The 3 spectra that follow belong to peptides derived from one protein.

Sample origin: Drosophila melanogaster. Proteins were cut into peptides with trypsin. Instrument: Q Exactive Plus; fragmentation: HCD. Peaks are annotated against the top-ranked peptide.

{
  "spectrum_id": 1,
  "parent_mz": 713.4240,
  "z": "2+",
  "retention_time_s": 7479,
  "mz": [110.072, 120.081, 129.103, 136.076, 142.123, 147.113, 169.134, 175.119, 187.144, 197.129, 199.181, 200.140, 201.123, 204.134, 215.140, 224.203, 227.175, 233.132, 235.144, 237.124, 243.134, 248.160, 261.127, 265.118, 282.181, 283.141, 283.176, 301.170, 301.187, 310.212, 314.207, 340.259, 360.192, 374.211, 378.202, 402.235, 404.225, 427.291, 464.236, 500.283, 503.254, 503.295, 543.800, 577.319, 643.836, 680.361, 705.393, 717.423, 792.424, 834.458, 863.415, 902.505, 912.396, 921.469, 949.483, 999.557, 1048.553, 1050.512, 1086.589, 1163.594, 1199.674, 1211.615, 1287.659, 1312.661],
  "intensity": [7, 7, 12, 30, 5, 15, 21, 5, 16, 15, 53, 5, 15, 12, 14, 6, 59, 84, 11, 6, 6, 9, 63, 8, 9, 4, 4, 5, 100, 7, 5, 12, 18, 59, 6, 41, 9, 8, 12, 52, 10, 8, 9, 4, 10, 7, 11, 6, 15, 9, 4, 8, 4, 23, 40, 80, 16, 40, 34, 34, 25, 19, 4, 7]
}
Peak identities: 999.557 is y9 | 227.175 is b2 | 199.181 is a2 | 500.283 is y9²⁺ | 1086.589 is y10 | 1199.674 is y11 | 340.259 is b3 | 543.800 is y10²⁺ | 404.225 is y3 | 427.291 is b4 | 503.295 is y4 | 902.505 is y8 | 717.423 is y6 | 314.207 is internal ILS | 175.119 is y1 | 283.141 is internal PGQ
Suggested sequence: IILSPGQTIVTQR
Estimated confidence: almost certain
Looks chimeric with: ITYVDGSLITDTK/2 at m/z 713.38, with 147.113 is y1 | 215.140 is b2 | 248.160 is y2 | 378.202 is b3 | 464.236 is y4 | 577.319 is y5 | 834.458 is y8 | 949.483 is y9 | 1048.553 is y10 | 1211.615 is y11 | 1312.661 is y12

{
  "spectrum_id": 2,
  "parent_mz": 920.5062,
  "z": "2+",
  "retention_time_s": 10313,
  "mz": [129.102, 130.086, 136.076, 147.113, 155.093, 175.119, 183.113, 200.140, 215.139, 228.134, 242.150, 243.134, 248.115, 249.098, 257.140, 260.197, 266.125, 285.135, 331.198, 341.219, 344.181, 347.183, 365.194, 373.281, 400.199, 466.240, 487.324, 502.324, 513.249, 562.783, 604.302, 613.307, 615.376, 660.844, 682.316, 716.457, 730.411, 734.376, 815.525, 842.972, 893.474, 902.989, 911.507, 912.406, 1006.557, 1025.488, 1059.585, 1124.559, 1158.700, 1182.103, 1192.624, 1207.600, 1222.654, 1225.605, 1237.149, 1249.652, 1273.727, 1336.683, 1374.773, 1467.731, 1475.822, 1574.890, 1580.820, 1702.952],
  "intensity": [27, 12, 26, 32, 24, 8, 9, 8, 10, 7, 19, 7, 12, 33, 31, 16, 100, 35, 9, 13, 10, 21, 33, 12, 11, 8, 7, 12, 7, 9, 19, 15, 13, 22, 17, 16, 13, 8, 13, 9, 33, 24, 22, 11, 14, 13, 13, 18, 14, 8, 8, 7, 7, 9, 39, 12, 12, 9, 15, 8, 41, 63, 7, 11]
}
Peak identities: 266.125 is b2 | 1574.890 is y14 | 1475.822 is y13 | 365.194 is b3 | 249.098 is b2-NH3 | 147.113 is y1 | 129.102 is y1-H2O | 911.507 is precursor-H2O²⁺ | 660.844 is b12-H2O²⁺ | 347.183 is b3-H2O | 604.302 is b11-H2O²⁺ | 1124.559 is b10 | 682.316 is b6 | 260.197 is y2 | 716.457 is y6 | 1374.773 is y12 | 613.307 is b11²⁺ | 1158.700 is y10 | 1025.488 is b9 | 815.525 is y7 | 130.086 is y1-NH3 | 502.324 is y4 | 248.115 is b2-H2O | 373.281 is y3 | 1273.727 is y11 | 1702.952 is y15 | 912.406 is b8 | 215.139 is internal TL | 344.181 is internal TEI | 842.972 is y15-H2O²⁺ | 1225.605 is b11 | 562.783 is b10²⁺ | 734.376 is b13²⁺ | 1467.731 is b13 | 466.240 is b4 | 200.140 is internal QV-CO | 1580.820 is b14 | 1207.600 is b11-H2O | 243.134 is internal EI | 513.249 is b9²⁺ | 228.134 is internal QV
Suggested sequence: HQVTTDTEIVTLELLK
Estimated confidence: almost certain

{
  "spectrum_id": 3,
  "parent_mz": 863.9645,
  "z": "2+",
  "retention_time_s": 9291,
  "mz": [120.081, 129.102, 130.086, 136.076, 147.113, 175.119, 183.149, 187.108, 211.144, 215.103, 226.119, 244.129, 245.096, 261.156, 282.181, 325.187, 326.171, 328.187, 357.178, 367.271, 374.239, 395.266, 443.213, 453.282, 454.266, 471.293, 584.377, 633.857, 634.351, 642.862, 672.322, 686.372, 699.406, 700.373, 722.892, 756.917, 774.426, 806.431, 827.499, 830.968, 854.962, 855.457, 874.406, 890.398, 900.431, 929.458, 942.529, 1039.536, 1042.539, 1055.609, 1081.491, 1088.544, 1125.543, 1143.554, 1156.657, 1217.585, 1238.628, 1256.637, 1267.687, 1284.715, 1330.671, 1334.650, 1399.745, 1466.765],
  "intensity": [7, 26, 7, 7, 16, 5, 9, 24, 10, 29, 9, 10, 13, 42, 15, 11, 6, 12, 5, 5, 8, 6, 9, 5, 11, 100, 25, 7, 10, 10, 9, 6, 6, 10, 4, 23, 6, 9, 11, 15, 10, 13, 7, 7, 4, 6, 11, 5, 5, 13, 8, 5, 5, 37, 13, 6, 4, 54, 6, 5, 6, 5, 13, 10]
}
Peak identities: 471.293 is y4 | 1256.637 is b11 | 261.156 is y2 | 1143.554 is b10 | 215.103 is b2 | 129.102 is y1-H2O | 584.377 is y5 | 187.108 is a2 | 756.917 is y13²⁺ | 147.113 is y1 | 1156.657 is y10 | 855.457 is precursor-NH3²⁺ | 1399.745 is y12 | 1055.609 is y9 | 328.187 is b3 | 827.499 is y7 | 454.266 is y4-NH3 | 942.529 is y8 | 325.187 is internal PLN | 244.129 is y2-NH3 | 634.351 is y11-NH3²⁺ | 642.862 is y11²⁺ | 1466.765 is b13 | 700.373 is y12²⁺ | 854.962 is precursor-H2O²⁺ | 443.213 is b4 | 672.322 is b6 | 374.239 is y3 | 633.857 is y11-H2O²⁺ | 130.086 is y1-NH3 | 1267.687 is y11-NH3 | 699.406 is y6 | 326.171 is internal DIP | 453.282 is y4-H2O | 357.178 is internal LDQ | 1284.715 is y11 | 1125.543 is b10-H2O | 1238.628 is b11-H2O | 900.431 is b8
Suggested sequence: DVLDQTLDKDIPLNK
Estimated confidence: almost certain
Looks chimeric with: IPALLETIHESM[+15.9949]LNK/2 at m/z 862.97, with 211.144 is b2 | 282.181 is b3 | 395.266 is b4 | 874.406 is y7 | 1088.544 is y9 | 1217.585 is y10 | 1330.671 is y11

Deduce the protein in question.
Nucleosome-remodeling factor subunit NURF301 (E(bx), Q9W0T1).